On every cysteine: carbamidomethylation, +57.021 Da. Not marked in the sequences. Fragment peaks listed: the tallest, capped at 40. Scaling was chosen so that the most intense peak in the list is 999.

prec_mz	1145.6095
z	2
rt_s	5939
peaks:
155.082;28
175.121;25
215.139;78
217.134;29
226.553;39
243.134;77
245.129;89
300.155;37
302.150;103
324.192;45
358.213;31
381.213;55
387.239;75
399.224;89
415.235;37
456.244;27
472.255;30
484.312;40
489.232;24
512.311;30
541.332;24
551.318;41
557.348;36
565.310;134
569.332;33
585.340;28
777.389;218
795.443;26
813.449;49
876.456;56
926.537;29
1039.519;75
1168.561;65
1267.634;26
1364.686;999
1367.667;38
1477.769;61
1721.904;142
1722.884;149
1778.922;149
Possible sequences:
1. EIVGLGPFIPVEYVPDQYVR	confident, 99%
Modifications: none; Precursor mass error: -0.0 ppm; Explained intensity: 86%; Bonds covered: 13 of 19; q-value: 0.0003; Taxon: Fervidobacterium pennivorans; Neutral mass: 2289.204 Da; Residues whose order the peaks leave open: E1-I2, V3-G4, P7-F8, P15-D16, Q17-V19
Annotation:
175.121  y1
565.310  y4
777.389  y6
876.456  y7
1039.519  y8
1168.561  y9
1267.634  y10
1364.686  y11
1477.769  y12
1721.904  y14
1778.922  y15
243.134  b2
399.224  b4
512.311  b5
569.332  b6
813.449  b8
926.537  b9
324.192  b3-H2O
381.213  b4-H2O
551.318  b6-H2O
795.443  b8-H2O
215.139  a2
484.312  a5
541.332  a6
155.082  int(GP)
217.134  int(PF-CO)
245.129  int(PF)
302.150  int(GPF)
358.213  int(PFI)
415.235  int(LGPF)
489.232  int(PVEY)

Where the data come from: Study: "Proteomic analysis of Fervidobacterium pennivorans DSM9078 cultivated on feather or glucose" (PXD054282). The biological material was derived from Fervidobacterium pennivorans DSM 9078. Conditions of this sample: strain: DSM 9078; genome: CP003260. The enzyme used for digestion was trypsin. MS instrument: Orbitrap Exploris 480.